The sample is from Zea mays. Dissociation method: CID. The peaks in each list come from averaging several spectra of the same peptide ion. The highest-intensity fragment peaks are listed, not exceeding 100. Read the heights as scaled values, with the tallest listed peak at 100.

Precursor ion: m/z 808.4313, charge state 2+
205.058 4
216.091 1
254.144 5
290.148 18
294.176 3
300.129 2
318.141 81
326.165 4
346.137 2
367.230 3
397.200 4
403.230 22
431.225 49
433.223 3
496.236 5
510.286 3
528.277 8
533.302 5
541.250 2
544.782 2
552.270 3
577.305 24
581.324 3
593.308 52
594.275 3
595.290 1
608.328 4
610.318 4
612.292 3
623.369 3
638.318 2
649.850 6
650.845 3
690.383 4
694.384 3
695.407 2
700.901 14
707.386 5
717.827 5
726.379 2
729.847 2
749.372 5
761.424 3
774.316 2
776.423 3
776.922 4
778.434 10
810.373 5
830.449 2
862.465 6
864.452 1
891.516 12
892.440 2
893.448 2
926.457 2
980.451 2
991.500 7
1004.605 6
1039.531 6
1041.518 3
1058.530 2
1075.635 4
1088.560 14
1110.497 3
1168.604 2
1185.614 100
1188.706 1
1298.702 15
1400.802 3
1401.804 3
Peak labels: 294.176 y2 +FK | 577.305 y4 +PW | 690.383 y5 +L | 761.424 y6 +A | 862.465 y7 +T | 991.500 y8 +E | 1088.560 y9 +P | 544.782 y9^2+ | 1185.614 y10 +P | 593.308 y10^2+ | 1298.702 y11 +I | 649.850 y11^2+ | 205.058 b2 +M[Oxidation]G | 318.141 b3 +I | 431.225 b4 +I | 528.277 b5 +P | 926.457 b9 | 1039.531 b10 +L | 726.379 y13-NH3^2+ | 254.144 b3-CH4SO | 300.129 b3-H2O | 367.230 b4-CH4SO | 290.148 a3 | 403.230 a4 | 776.423 prec-CH4SO^2+ | 496.236 int. PPETA | 776.922 prec-CH4SO^2+ 13C
Call: M[Oxidation]GIIPPETALPWFK
Certainty: very strong
Mods: oxidation on M1; Elemental formula: C78H118N16O19S; Bond coverage: 10 of 13; Residues the ladder does not order: M1-G2, P11-W12, F13-K14